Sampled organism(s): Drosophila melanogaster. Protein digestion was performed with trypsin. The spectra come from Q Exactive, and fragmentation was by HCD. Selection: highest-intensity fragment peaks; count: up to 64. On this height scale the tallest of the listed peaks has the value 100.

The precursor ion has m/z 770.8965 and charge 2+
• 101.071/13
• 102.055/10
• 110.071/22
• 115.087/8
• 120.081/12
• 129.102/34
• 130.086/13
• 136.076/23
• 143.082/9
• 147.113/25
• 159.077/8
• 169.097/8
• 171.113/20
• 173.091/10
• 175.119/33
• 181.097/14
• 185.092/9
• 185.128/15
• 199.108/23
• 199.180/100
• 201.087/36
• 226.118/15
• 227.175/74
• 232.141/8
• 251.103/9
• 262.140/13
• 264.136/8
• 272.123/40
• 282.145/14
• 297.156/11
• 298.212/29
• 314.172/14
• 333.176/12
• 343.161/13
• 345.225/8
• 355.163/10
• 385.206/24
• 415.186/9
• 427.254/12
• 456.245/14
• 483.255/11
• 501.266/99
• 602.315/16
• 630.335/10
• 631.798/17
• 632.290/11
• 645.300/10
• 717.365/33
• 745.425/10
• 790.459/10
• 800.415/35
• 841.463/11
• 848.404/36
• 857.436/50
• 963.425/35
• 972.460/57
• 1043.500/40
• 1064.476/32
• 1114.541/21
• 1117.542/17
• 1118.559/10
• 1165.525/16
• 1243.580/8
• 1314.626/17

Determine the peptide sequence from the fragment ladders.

Precursor m/z = 770.8965, charge = 2+, neutral mass = 1539.778 Da.

y series (read from the C-terminus; start 19.018, water plus a proton):
y1 147.113: +128.095 = K
y2 262.140: +115.027 = D
y3 333.176: +71.036 = A
y5 501.266: +168.090 = possibly A + P (order not shown)
y6 602.315: +101.049 = T
y8 800.415: +198.100 = possibly P + T (order not shown)
y9 857.436: +57.021 = G
y10 972.460: +115.024 = maybe D
y11 1043.500: +71.040 = A
y12 1114.541: +71.041 = A
y13 1243.580: +129.039 = E
y14 1314.626: +71.046 = A
Step from the last y ion to MH+: 226.16 = maybe L/I + L/I

b fragments, read from the N-terminus, starting with one proton (1.007):
b2 227.175: +226.168 = maybe L/I + L/I
b3 298.212: +71.037 = A
b4 427.254: +129.042 = E

Result: (226.168 Da)AEAA(115.024 Da)G(198.100 Da)T(168.090 Da)ADK, incomplete where a mass is shown.

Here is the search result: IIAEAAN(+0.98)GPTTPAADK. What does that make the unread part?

The gap of 226.168 is II, calculated 226.168.
The gap of 115.024 is N(+0.98), calculated 115.027.
The gap of 198.100 is PT, calculated 198.100.
The gap of 168.090 is PA, calculated 168.090.
Calculated mass 1539.778 Da; observed 1539.778 Da.

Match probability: 0.99
Identified fragments: [(102.06, "immonium E"), (115.09, "internal-AA-CO"), (129.10, "y1-H2O"), (130.09, "y1-NH3"), (143.08, "internal-AA"), (147.11, "y1"), (169.10, "internal-PA"), (171.11, "internal-PT-CO"), (173.09, "internal-AE-CO"), (181.10, "internal-PT-H2O"), (185.13, "internal-IA"), (199.11, "internal-PT"), (199.18, "a2"), (201.09, "internal-AE"), (227.18, "b2"), (262.14, "y2"), (272.12, "internal-AEA"), (298.21, "b3"), (314.17, "internal-IAE"), (333.18, "y3"), (343.16, "internal-AEAA"), (355.16, "internal-PAAD"), (385.21, "internal-IAEA"), (427.25, "b4"), (483.26, "y5-H2O"), (501.27, "y5"), (602.32, "y6"), (800.42, "y8"), (857.44, "y9"), (972.46, "y10"), (1043.50, "y11"), (1114.54, "y12"), (1243.58, "y13"), (1314.63, "y14")]